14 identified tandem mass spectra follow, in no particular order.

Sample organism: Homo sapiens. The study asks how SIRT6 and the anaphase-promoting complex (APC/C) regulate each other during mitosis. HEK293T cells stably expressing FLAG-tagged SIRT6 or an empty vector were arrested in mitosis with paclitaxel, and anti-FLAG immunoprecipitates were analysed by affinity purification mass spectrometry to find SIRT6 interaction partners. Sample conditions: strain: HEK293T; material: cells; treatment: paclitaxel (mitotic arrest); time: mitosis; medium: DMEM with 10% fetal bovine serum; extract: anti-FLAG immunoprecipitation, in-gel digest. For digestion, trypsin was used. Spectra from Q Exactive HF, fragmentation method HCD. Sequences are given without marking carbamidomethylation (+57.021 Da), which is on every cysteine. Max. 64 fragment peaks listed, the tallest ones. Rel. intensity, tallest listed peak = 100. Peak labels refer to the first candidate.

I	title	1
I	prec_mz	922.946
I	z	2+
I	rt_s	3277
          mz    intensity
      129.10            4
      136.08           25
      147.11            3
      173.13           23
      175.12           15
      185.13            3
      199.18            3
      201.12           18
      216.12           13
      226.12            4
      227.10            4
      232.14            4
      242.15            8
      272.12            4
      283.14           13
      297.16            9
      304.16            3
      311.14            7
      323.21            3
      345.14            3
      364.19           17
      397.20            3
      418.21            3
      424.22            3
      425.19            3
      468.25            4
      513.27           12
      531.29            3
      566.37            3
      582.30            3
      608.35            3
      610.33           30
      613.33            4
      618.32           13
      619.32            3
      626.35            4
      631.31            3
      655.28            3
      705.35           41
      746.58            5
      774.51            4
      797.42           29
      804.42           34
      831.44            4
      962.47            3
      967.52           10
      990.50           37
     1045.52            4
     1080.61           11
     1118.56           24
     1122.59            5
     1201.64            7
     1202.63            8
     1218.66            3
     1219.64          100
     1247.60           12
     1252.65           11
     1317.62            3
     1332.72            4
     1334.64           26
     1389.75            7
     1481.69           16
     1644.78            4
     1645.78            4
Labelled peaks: y1 +R 175.12, y2 +E 304.16, y3 +N 418.21, y4 +L 531.29, y5 +S 618.32, y6 +S 705.35, y7 +V 804.42, y8 +W 990.50, y9 +Q 1118.56, y10 +E 1247.60, y11 +S 1334.64, y12 +F 1481.69, y13 +Y 1644.78, b2 +TV 201.12, b3 +Y 364.19, y11-NH3 1317.62, a2 173.13, YF-CO internal 283.14, YF internal 311.14, SEQ internal 345.14, imm Y 136.08, y13 13C 1645.78
Proposed peptides:
* TVYFSEQWVSSLNER (99%)
Mods: none | Organism: Homo sapiens

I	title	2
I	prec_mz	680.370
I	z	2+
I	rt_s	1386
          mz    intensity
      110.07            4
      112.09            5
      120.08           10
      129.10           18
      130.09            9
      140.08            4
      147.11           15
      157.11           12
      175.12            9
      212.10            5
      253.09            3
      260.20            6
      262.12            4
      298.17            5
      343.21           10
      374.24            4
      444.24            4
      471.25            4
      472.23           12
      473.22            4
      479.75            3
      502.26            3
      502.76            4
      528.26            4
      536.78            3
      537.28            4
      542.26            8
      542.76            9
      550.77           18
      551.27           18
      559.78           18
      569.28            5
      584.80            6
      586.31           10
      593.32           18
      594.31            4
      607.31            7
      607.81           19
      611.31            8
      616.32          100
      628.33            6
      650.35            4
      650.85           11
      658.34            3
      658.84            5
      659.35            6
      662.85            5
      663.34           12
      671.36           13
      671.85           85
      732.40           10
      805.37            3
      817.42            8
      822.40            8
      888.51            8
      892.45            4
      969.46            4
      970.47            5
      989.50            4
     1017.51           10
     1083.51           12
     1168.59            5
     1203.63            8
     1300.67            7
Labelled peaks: y1 +K 147.11, y2 +I 260.20, y3 +N 374.24, y6 +PNF 732.40, y7 +R 888.51, y9 +WE 1203.63, b3 +RWE 472.23, b4 +R 628.33, b8++ 550.77, b9++ +I 607.31, y1-H2O 129.10, y1-NH3 130.09, y9-H2O++ 593.32, b4-NH3 611.31, b6-NH3 822.40, b7-NH3 969.46, b8-NH3 1083.51, b8-NH3++ 542.26, a3 444.24, precursor-H2O++ 671.36, precursor-NH3++ 671.85, PN internal 212.10, NF internal 262.12, WERP internal 569.28, imm R-NH3 112.09, imm F 120.08, b8-NH3++ 13C 542.76, b7-NH3 13C 970.47
Proposed peptides:
* RWERPNFNIK (99%)
Mods: none | Organism: Homo sapiens

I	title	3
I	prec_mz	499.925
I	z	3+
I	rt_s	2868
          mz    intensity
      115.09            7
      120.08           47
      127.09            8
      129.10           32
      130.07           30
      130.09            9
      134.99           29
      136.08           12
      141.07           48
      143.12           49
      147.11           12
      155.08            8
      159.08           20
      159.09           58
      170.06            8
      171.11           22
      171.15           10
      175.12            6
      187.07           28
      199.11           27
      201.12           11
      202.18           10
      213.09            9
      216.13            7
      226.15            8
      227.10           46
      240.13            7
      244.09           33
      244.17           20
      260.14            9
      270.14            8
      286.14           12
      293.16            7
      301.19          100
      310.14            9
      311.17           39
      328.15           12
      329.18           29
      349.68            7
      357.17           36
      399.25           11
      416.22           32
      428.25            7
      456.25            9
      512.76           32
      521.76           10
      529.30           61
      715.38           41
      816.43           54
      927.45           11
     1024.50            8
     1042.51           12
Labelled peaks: y1 +K 147.11, y2 +P 244.17, y3 +G 301.19, y4 +D 416.22, y5 +I 529.30, y6 +W 715.38, y7 +T 816.43, y9 +PE 1042.51, y9++ 521.76, b2 +AD 187.07, b3 +G 244.09, b4 +I 357.17, b5 +V 456.25, y1-H2O 129.10, y1-NH3 130.09, y2-H2O 226.15, y6-NH3++ 349.68, y8-H2O 927.45, y9-H2O 1024.50, y9-H2O++ 512.76, a2 159.08, a4 329.18, a5 428.25, GP-CO internal 127.09, GI-CO internal 143.12, GP internal 155.08, GI internal 171.11, PE-CO internal 199.11, PE internal 227.10, DGI internal 286.14, PET-H2O internal 310.14, PET internal 328.15, imm W 159.09
Proposed peptides:
* ADGIVPETWIDGPK (99%)
Mods: none | Organism: Homo sapiens

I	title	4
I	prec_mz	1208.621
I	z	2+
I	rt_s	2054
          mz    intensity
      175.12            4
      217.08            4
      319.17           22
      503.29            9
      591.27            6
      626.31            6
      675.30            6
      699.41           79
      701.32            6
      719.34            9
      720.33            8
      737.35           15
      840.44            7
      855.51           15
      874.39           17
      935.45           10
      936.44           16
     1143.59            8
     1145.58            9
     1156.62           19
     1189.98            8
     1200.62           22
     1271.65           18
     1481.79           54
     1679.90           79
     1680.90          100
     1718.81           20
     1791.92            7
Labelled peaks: y1 +R 175.12, y3 +SG 319.17, y5 +AL 503.29, y7 +PV 699.41, y9 +GV 855.51, y11 +CQ 1143.59, y12 +Q 1271.65, y14 +PI 1481.79, y16 +PT 1679.90, y16++ 840.44, b6 737.35, b8 +PT 935.45, b10 +PI 1145.58, b5-H2O 591.27, b6-H2O 719.34, b6-NH3 720.33, SE internal 217.08, y16 13C 1680.90
Proposed peptides:
* KSEYTQPTPIQCQGVPVALSGR (90%)
Mods: only the fixed ones | Organism: Homo sapiens

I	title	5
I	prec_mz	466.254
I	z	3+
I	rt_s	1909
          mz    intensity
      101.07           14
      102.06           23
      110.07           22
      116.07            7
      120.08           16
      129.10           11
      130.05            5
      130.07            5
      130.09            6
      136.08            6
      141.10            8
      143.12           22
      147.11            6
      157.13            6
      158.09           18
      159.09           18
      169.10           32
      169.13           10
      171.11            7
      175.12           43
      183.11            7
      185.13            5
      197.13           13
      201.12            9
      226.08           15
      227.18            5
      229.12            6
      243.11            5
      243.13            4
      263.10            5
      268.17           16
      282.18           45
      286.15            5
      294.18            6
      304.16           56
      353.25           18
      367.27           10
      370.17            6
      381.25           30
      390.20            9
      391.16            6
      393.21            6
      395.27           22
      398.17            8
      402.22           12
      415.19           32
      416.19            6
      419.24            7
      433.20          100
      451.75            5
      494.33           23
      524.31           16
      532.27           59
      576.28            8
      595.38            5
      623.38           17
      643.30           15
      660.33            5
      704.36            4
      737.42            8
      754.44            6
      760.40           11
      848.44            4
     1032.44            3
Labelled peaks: y1 +R 175.12, y2 +E 304.16, y3 +E 433.20, y4 +V 532.27, y5 +Q 660.33, b2 +VP 197.13, b3 +A 268.17, b4 +L 381.25, b5 +L 494.33, b6 +E 623.38, b7 +N 737.42, y1-NH3 158.09, y2-H2O 286.15, y3-H2O 415.19, y5-NH3 643.30, b8-NH3 848.44, a2 169.13, a4 353.25, a6 595.38, PA-CO internal 141.10, AL-CO internal 157.13, PA internal 169.10, AL internal 185.13, VE-CO internal 201.12, LL internal 227.18, VE internal 229.12, NQ internal 243.11, LE internal 243.13, PAL internal 282.18, PALL internal 395.27, PALLE internal 524.31, imm Q 101.07, imm E 102.06
Proposed peptides:
* VPALLENQVEER (99%)
Mods: none | Organism: Homo sapiens

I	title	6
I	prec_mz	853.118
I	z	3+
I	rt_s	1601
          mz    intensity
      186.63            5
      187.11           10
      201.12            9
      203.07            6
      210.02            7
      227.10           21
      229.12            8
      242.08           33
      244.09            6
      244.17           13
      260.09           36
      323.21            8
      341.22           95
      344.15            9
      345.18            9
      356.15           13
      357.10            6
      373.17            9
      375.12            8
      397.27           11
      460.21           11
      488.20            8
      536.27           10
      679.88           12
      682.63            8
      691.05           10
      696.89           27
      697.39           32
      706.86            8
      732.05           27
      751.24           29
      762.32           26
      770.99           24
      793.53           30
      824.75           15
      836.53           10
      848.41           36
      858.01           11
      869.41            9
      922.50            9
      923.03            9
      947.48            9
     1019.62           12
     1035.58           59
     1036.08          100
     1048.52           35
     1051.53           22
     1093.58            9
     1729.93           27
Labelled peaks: y2 +PK 244.17, y3 +P 341.22, y7 793.53, y7++ 397.27, y9 +PE 1019.62, y15++ 858.01, y18++ +PEE 1035.58, b3 +GSD 260.09, b4 +L 373.17, b5 +D 488.20, y3-H2O 323.21, b3-H2O 242.08, a4 345.18, a5 460.21, DLD internal 344.15, PEE internal 356.15, y18++ 13C 1036.08
Proposed peptides:
* GSDLDPEEPIKVEEPEPVKKPPK (90%)
Mods: none | Organism: Homo sapiens

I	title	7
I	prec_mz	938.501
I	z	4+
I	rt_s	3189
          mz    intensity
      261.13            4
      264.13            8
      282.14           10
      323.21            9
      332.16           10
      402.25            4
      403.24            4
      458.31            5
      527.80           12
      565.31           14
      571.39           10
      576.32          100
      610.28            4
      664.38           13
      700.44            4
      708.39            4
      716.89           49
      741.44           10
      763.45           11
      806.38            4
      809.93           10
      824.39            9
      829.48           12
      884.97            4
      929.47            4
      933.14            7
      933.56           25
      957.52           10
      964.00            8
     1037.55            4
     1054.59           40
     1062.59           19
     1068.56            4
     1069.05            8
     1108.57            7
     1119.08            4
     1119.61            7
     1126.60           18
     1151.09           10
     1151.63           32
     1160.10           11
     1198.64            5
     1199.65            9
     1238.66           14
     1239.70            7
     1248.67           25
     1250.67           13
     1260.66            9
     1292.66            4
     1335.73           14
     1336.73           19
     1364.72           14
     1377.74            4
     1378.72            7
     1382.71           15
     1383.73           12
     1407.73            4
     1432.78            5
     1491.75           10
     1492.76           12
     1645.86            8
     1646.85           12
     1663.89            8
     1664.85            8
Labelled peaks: y4 458.31, y5 +I 571.39, y6 +E 700.44, y7 +E 829.48, y8 +Q 957.52, y9 +P 1054.59, y9++ 527.80, y10 +P 1151.63, y10++ 576.32, y11 +S 1238.66, y12 +P 1335.73, y13 +P 1432.78, y13++ 716.89, y19++ 1037.55, y26++ 1407.73, b2 +LM[Oxidation] 261.13, b3 +A 332.16, b7 824.39, b21++ 1160.10, y13-NH3++ 708.39, b7-H2O 806.38, b21-H2O++ 1151.09, PSP-H2O internal 264.13, PSP internal 282.14, PPK internal 323.21, y12 13C 1336.73
Proposed peptides:
* LM[Oxidation]AVTEYIPPKPAIHPSCLPSPPSPPQEEIGLIR (90%)
Mods: oxidation on M2 | Organism: Homo sapiens

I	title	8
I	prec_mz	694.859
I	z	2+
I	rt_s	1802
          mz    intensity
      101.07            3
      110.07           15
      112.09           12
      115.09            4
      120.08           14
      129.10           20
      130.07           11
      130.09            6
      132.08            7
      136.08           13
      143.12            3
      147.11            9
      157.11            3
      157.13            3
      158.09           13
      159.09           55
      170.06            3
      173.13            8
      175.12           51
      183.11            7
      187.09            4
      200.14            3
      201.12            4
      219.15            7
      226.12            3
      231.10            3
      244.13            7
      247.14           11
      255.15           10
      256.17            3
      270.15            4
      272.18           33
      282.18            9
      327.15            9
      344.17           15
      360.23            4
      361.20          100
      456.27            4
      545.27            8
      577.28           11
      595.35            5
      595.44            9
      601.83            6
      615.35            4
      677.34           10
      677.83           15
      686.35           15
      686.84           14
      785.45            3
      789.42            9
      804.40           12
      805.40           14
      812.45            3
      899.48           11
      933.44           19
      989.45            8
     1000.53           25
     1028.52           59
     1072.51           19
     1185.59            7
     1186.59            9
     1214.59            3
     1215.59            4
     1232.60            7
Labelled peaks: y1 +R 175.12, y2 +W 361.20, y4 +SE 577.28, y6 +NI 804.40, y7 +E 933.44, y8++ +R 545.27, y9++ +I 601.83, b3 +WIR 456.27, b6 +ENI 812.45, b7 +S 899.48, b8 +E 1028.52, b9 +W 1214.59, y1-H2O 157.11, y1-NH3 158.09, y2-NH3 344.17, y8-NH3 1072.51, y9-NH3 1185.59, a2 272.18, a8 1000.53, precursor-NH3++ 686.35, IS-CO internal 173.13, IS-H2O internal 183.11, IS internal 201.12, imm R-NH3 112.09, imm W 159.09, y9-NH3 13C 1186.59, b9 13C 1215.59
Proposed peptides:
* WIRENISEWR (99%)
Mods: none | Organism: Homo sapiens

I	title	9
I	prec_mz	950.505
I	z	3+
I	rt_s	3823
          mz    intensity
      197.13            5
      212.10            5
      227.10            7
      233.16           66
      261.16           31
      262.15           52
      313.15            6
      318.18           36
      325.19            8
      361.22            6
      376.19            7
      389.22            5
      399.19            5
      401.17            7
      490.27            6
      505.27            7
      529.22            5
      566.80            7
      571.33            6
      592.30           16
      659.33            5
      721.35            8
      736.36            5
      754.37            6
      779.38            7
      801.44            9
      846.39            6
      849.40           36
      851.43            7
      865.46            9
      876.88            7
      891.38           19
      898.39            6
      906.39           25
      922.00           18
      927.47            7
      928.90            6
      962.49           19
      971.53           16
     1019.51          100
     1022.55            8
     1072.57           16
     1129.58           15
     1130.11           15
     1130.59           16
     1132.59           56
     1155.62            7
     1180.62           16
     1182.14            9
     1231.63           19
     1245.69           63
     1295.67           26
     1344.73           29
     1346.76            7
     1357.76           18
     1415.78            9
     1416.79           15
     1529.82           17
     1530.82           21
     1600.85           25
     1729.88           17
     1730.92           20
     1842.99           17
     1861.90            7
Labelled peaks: y2 +SR 262.15, y4 +KD 505.27, y5 +S 592.30, y6 +E 721.35, y7 +Q 849.40, y8 +I 962.49, y9 +G 1019.51, y10 +L 1132.59, y10++ 566.80, y11 +L 1245.69, y12 +V 1344.73, y13 +A 1415.78, y14 +N 1529.82, y15 +A 1600.85, y16 +E 1729.88, y16++ 865.46, y17 +L 1842.99, y17++ 922.00, y18++ +V 971.53, y20++ +TT 1072.57, y21++ +D 1130.11, y22++ +T 1180.62, b2 +FL 261.16, b3 +G 318.18, b4 +A 389.22, b5 +T 490.27, b12-H2O 1231.63, a2 233.16, a4 361.22, y13 13C 1416.79, y14 13C 1530.82
Proposed peptides:
* FLGATTDTTVLEANAVLLGIQESKDSR (99%)
Mods: none | Organism: Homo sapiens

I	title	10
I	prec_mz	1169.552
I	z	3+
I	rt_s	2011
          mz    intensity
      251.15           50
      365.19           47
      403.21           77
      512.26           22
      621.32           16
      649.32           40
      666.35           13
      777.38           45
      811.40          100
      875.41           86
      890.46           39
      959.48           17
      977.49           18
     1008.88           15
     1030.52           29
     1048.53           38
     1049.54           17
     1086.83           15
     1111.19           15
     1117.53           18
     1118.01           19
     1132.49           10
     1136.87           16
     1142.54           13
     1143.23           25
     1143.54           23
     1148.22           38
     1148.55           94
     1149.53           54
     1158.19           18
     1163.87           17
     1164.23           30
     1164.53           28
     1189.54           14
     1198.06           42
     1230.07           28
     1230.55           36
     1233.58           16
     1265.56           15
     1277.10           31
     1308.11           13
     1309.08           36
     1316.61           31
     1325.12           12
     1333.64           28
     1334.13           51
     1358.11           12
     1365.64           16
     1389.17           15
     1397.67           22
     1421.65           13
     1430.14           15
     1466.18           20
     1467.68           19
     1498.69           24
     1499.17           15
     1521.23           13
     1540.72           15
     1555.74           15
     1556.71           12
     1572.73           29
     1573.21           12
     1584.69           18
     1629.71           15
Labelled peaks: y3 +NNR 403.21, y7 875.41, y20++ 1230.07, y21++ +A 1265.56, y22++ +S 1309.08, y23++ +L 1365.64, b2 +LH 251.15, b3 +N 365.19, b4 +F 512.26, b5 +H 649.32, b6 +Q 777.38, b7 +L 890.46, b8 +S 977.49, b9 +A 1048.53, b22++ 1316.61, y7-CH4SO 811.40, b8-H2O 959.48, b9-H2O 1030.52, b22-NH3++ 1308.11, b24-NH3++ 1430.14, a5 621.32, precursor-CH4SO+++ 1148.22, precursor-NH3+++ 1163.87, precursor-CH4SO+++ 13C 1148.55
Proposed peptides:
* LHNFHQLSAPQPCFTFSHPNRDPM[Oxidation]IDNNR (90%)
Mods: oxidation on M24 | Organism: Homo sapiens

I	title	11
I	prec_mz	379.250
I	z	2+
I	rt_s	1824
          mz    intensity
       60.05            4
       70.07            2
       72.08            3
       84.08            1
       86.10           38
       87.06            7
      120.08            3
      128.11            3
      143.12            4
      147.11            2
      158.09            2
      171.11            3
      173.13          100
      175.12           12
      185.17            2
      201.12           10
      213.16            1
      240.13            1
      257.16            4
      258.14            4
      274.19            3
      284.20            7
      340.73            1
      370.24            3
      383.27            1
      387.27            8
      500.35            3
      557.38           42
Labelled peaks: y1 +R 175.12, y2 +V 274.19, y3 +L 387.27, y4 +L 500.35, y5 +G 557.38, b2 +SL 201.12, b3 +G 258.14, y1-NH3 158.09, y2-NH3 257.16, b3-H2O 240.13, a1 60.05, a2 173.13, precursor-H2O++ 370.24, LG-CO internal 143.12, LG internal 171.11, LV-CO internal 185.17, LV internal 213.16, LGL internal 284.20, GLLV internal 383.27, imm V 72.08, imm L/I 86.10
Proposed peptides:
* SLGLLVR (95%)
Mods: none

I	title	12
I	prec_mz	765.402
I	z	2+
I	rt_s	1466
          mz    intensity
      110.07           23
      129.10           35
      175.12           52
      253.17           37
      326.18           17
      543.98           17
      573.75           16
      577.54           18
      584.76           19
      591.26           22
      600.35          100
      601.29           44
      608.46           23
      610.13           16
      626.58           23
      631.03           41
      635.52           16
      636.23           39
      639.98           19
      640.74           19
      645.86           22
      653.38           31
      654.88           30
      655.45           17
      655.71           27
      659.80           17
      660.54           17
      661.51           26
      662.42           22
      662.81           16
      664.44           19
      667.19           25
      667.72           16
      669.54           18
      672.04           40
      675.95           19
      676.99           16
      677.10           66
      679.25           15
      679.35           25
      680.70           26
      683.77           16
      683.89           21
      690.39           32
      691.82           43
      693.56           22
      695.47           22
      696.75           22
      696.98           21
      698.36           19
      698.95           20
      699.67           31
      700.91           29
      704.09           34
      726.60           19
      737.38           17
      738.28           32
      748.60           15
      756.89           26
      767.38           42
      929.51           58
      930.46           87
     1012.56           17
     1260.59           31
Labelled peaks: y1 +R 175.12, y6 600.35, y9 +TLD 929.51, b5 601.29, b8 +TLD 930.46, y3-NH3 326.18, b2-NH3 253.17, precursor-NH3++ 756.89
Proposed peptides:
* LRDTDTLDLSGPAR (90%)
Mods: none | Organism: Homo sapiens

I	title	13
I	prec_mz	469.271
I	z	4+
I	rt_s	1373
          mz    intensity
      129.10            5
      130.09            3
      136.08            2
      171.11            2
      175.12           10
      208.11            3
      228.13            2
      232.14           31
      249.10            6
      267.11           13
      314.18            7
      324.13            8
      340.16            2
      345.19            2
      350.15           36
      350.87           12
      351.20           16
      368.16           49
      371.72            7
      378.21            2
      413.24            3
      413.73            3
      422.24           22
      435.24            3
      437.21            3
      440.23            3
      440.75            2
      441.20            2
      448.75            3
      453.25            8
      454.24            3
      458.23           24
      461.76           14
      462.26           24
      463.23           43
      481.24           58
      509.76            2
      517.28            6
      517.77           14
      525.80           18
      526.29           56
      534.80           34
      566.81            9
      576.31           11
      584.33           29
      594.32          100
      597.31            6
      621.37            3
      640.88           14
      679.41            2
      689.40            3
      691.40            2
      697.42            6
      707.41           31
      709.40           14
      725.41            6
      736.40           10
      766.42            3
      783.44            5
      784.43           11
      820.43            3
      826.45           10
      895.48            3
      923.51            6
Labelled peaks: y1 +R 175.12, y2 +G 232.14, y4 +PE 458.23, y6++ +KR 371.72, y7++ +T 422.24, y8+++ +P 314.18, y9++ +Q 534.80, y10++ +V 584.33, y11++ +L 640.88, y12++ +L 697.42, b2 +[Acetyl]-SH 267.11, b3 +T 368.16, b4 +I 481.24, b5 +L 594.32, b6 +L 707.41, y5-NH3 597.31, y6-NH3 725.41, y7-NH3 826.45, y7-H2O++ 413.24, y7-NH3++ 413.73, y8-NH3 923.51, y8-H2O++ 461.76, y8-NH3++ 462.26, y9-H2O++ 525.80, y9-NH3++ 526.29, b2-H2O 249.10, b3-H2O 350.15, b4-H2O 463.23, b5-H2O 576.31, b6-H2O 689.40, a3 340.16, a6 679.41, VQ internal 228.13, PTKRPE internal 709.40
Proposed peptides:
* [Acetyl]-SHTILLVQPTKRPEGR (99%)
Mods: acetylation on the N-terminus | Organism: Homo sapiens

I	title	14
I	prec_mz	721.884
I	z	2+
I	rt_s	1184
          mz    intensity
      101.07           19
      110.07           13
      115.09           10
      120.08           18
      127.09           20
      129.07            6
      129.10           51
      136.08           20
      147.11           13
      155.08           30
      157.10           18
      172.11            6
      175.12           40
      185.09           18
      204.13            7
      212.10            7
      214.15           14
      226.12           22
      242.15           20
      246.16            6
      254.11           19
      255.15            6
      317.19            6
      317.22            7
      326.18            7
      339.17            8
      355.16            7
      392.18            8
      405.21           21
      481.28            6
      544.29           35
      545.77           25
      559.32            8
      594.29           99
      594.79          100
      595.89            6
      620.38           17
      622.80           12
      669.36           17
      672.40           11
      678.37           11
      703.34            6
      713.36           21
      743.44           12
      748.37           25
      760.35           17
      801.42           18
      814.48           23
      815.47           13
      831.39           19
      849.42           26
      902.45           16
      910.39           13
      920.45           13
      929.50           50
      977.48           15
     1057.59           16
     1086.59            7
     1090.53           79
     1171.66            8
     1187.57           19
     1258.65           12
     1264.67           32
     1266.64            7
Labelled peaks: y1 +R 175.12, y2 +A 246.16, y3 +A 317.19, y5 +LE 559.32, y6 +L 672.40, y7 +A 743.44, y8 +A 814.48, y9 +D 929.50, y10 +K 1057.59, y11 +N 1171.66, y12 +S 1258.65, y13++ +P 678.37, b2 +SP 185.09, y13-H2O++ 669.36, b3-H2O 254.11, a2 157.10, precursor-NH3++ 713.36
Proposed peptides:
* SPSNKDAALLEAAR (99%)
Mods: none | Organism: Homo sapiens